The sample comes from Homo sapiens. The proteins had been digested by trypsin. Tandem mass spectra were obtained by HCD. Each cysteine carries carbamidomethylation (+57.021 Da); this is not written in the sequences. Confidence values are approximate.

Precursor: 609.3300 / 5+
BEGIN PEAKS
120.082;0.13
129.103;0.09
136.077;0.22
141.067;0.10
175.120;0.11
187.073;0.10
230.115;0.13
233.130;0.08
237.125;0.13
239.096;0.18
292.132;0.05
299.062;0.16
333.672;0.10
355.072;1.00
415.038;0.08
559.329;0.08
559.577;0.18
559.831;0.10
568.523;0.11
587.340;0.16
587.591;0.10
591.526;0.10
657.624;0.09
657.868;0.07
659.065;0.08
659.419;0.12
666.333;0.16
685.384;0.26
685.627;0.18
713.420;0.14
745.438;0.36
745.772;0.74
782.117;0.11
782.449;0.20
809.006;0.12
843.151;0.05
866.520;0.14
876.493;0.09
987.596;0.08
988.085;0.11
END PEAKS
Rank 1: ADTQTYQPYN[Deamidated]KDWIKEKIYVLLRR
Confidence in the match: 0.45
Alternative assignments: ADTQTYQ[Deamidated]PYNKDWIKEKIYVLLRR, 0.20; ADTQ[Deamidated]TYQPYNKDWIKEKIYVLLRR, 0.20
These differ only in where the modification sits.
Taxon: Homo sapiens
Matched peaks, assuming the first: immonium Y (136.077), y1 (175.120), b2 (187.073), y15^3+ (659.065), y10^2+ (659.419), y16^3+ (713.420), y17^3+ (745.772), y12^2+ (809.006), y13^2+ (866.520), y20^3+ (876.493), y15^2+ (988.085)